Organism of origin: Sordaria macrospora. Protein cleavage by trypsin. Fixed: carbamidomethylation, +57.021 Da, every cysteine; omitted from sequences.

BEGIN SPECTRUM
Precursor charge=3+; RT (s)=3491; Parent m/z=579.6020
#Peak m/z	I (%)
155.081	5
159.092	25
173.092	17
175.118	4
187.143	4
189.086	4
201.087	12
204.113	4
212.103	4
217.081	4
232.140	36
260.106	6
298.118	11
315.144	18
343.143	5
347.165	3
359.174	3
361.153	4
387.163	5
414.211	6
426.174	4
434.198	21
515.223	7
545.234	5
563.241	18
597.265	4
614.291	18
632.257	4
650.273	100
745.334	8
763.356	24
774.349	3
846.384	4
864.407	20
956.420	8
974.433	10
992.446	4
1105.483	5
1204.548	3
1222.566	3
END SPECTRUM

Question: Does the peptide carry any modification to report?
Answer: No reportable modification.

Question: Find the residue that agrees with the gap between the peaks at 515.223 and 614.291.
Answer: Subtraction gives 99.068, which matches the residue mass of valine (V) (99.068).

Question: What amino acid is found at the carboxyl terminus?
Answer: Arginine, written R.

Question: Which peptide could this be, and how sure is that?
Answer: AEWQVMQTLSESDGR, firm, 99%

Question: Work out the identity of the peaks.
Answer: {"immonium W": 159.09, "a2": 173.09, "y1": 175.12, "internal SE-CO": 189.09, "b2": 201.09, "internal SE": 217.08, "y2": 232.14, "internal MQ": 260.11, "internal WQ": 315.14, "internal MQT-H2O": 343.14, "y3": 347.17, "a3": 359.17, "internal MQT": 361.15, "b3": 387.16, "internal WQV": 414.21, "y4": 434.20, "b4": 515.22, "y5-H2O": 545.23, "y5": 563.24, "b5-NH3": 597.27, "b5": 614.29, "y6-H2O": 632.26, "y6": 650.27, "b6": 745.33, "y7": 763.36, "y8-H2O": 846.38, "y8": 864.41, "b8-H2O": 956.42, "b8": 974.43, "y9": 992.45, "y10-H2O": 1105.48, "y11-H2O": 1204.55, "y11": 1222.57}

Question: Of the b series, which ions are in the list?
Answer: b2, b3, b4, b5, b6 and b8.

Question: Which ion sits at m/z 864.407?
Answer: The ion y8 gives the peak at m/z 864.407; it corresponds to the last 8 residues (TLSESDGR), charge 1+.

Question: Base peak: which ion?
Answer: You are looking at y6 at m/z 650.273, which corresponds to the last 6 residues (SESDGR), charge 1+.

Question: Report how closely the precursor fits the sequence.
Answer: From the calculated m/z, 579.6018, an error of +0.4 ppm follows.